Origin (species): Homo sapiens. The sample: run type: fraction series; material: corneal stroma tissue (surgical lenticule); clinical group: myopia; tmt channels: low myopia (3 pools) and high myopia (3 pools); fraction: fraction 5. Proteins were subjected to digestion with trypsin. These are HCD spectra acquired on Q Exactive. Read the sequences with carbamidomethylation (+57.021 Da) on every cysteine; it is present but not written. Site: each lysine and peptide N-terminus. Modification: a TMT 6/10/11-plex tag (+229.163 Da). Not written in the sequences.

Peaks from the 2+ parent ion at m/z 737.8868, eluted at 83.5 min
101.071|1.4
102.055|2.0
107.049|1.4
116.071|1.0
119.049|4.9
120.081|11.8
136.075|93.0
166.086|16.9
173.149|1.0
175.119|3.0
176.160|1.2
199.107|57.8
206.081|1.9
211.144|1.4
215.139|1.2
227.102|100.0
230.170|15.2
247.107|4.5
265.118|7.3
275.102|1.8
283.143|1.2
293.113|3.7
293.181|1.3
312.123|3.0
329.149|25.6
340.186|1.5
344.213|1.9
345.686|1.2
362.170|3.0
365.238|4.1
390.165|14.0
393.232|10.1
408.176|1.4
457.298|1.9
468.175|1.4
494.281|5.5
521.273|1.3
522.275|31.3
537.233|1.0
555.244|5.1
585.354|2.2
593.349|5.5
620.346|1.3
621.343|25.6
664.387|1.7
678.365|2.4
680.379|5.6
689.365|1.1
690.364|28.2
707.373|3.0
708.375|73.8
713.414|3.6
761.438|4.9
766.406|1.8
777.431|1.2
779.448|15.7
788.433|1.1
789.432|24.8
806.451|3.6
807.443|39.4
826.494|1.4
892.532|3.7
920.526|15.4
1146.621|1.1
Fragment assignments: {"y1+ +F": 166.086, "y2+ +Y": 329.149, "y4+ +PE": 555.244, "b1+ +Y": 393.232, "b2+ +E": 522.275, "b3+ +V": 621.343, "b4+ +S": 708.375, "b5+ +V": 807.443, "b6+ +I": 920.526, "b8+ +PE": 1146.621, "y4-H2O+": 537.233, "b4-H2O+": 690.364, "b5-H2O+": 789.432, "a1+": 365.238, "a2+": 494.281, "a3+": 593.349, "a4+": 680.379, "a5+": 779.448, "a6+": 892.532, "PE-CO internal": 199.107, "IP internal": 211.144, "PE internal": 227.102, "EY-CO internal": 265.118, "EY-H2O internal": 275.102, "EY internal": 293.113, "IPE internal": 340.186, "PEY internal": 390.165, "imm(E)": 102.055, "imm(F)": 120.081, "imm(Y)": 136.075, "intact tag": 230.170}
Proposed peptide: YEVSVIPEYF
Probability: 99%
Calculated monoisotopic mass: 1473.7594 Da | Error: -0.3 ppm | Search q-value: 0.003 | Protein match: Collagen alpha-1(XII) chain (COL12A1, Q99715) | Order taken from the database: P7-E8